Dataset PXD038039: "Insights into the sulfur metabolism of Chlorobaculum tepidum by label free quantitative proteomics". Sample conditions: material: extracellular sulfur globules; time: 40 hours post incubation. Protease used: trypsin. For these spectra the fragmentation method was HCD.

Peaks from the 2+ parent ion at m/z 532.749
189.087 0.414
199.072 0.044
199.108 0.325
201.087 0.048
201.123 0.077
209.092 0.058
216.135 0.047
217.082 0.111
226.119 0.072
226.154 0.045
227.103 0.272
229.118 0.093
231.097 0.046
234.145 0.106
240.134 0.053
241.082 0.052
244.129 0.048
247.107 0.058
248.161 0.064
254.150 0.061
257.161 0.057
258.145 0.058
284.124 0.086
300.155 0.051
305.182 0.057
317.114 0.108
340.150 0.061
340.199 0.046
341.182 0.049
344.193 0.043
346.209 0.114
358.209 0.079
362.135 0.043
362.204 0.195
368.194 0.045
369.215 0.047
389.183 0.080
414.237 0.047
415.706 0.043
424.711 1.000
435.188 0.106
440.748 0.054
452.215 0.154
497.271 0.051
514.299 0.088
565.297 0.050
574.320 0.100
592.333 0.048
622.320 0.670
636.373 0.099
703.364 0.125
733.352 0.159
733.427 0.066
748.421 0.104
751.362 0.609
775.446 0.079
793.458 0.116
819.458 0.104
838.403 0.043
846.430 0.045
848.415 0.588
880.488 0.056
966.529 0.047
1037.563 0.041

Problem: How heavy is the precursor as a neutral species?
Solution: The neutral mass is 1063.483 Da, from (m/z − 1.00728) × 2.

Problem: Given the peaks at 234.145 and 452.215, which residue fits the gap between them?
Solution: For a gap of 218.070, the match is tryptophan (W) with dioxidation, with residue mass 218.069.

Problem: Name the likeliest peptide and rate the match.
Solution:
1. DTPEGLW(diox)SK, probability 0.90

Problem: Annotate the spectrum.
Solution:
mz,ion
234.145,y2+
452.215,y3+
565.297,y4+
622.320,y5+
751.362,y6+
848.415,y7+
424.711,y7++
217.082,b2+
216.135,y2-H2O+
435.188,y3-NH3+
733.352,y6-H2O+
415.706,y7-H2O++
199.072,b2-H2O+
189.087,a2+
199.108,int. TP
209.092,int. PE-H2O
227.103,int. PE
284.124,int. PEG
300.155,int. EGL
389.183,int. GLW(diox)

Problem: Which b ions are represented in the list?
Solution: b2.

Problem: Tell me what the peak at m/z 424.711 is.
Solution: m/z 424.711 = y7++; the last 7 residues (PEGLWSK), charge 2+.

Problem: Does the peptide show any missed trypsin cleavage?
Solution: Zero.